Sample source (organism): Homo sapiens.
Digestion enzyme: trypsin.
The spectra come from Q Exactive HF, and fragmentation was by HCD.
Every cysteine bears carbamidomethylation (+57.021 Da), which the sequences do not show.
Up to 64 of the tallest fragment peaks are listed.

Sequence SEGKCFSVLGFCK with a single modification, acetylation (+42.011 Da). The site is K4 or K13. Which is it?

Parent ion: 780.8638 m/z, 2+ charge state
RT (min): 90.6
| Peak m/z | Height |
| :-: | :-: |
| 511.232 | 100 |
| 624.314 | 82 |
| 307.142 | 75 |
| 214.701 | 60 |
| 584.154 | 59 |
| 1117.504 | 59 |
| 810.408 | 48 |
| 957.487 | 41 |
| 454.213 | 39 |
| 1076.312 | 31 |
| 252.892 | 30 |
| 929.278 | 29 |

The position is K4, as in SEGK[+42.0106]CFSVLGFCK. Supporting ion data: y2 at 307.142, y4 at 511.232 and y5 at 624.314. Fit: K4, not K13.

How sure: secure
Marked peaks: y2 = 307.142 | y3 = 454.213 | y4 = 511.232 | y5 = 624.314 | y7 = 810.408 | y8 = 957.487 | y9 = 1117.504